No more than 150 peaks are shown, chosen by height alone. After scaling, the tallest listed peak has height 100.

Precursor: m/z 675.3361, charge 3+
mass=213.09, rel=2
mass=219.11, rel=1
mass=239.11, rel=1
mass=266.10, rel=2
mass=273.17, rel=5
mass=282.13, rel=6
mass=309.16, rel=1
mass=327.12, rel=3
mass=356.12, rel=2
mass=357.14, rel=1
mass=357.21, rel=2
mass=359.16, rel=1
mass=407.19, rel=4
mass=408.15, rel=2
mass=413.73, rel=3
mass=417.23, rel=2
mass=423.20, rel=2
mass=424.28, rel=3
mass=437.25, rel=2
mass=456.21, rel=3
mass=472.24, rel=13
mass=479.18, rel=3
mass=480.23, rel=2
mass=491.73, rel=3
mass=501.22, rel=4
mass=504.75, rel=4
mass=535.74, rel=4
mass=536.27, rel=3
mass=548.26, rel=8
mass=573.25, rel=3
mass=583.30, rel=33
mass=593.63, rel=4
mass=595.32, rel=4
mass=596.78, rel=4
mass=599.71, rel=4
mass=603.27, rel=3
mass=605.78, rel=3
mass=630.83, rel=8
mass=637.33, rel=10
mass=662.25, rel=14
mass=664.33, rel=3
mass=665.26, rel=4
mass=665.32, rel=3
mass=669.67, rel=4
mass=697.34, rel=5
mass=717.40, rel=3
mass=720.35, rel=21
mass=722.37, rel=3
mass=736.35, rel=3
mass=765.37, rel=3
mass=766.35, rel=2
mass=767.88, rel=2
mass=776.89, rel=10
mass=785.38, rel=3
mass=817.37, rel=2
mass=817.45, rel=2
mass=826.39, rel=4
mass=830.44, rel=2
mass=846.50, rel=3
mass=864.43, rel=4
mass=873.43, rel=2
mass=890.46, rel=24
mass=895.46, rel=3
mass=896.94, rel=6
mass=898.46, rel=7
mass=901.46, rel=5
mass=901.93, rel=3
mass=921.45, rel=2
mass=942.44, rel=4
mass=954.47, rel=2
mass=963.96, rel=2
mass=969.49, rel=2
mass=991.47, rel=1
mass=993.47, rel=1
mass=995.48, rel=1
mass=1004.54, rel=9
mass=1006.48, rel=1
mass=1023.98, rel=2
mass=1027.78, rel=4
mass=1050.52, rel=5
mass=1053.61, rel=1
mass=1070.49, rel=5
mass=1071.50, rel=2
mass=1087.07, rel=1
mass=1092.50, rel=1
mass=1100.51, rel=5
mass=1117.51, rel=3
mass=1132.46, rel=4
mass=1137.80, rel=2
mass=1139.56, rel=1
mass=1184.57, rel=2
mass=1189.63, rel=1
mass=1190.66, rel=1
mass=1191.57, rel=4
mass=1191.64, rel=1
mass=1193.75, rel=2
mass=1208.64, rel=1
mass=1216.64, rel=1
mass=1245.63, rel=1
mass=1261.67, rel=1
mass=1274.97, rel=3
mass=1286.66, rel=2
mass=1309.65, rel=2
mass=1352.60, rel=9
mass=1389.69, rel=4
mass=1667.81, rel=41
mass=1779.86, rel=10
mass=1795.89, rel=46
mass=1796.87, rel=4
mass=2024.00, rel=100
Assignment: DLKDYEAWLGIHDVHGR 99%
Chemical formula: C91H134N26O27
Taxon: Homo sapiens
Observed mass: 2022.986 Da
Assignments: y5 (583.30), y6 (720.35), y7++ (417.23), y8 (890.46), y10 (1189.63), y10++ (595.32), y11++ (630.83), y12 (1389.69), y13++ (776.89), y14 (1667.81), y15 (1795.89), y15++ (898.46), b3 (357.21), b4 (472.24), b10 (1191.57), b15++ (896.94), y8-NH3 (873.43), y13-H2O++ (767.88), b7-H2O (817.37), b9-NH3 (1117.51), b11-H2O (1286.66), parent-NH3+++ (669.67), parent (2024.00), int. KDY (407.19), int. GIHD (423.20), int. DYEA (479.18)

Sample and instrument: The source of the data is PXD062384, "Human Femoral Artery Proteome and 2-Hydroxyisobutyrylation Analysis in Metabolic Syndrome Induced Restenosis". Sample origin: Homo sapiens. Digested with trypsin. Spectrometer: timsTOF Pro. Fragments with a clear isotope pattern were recalculated as singly charged ions.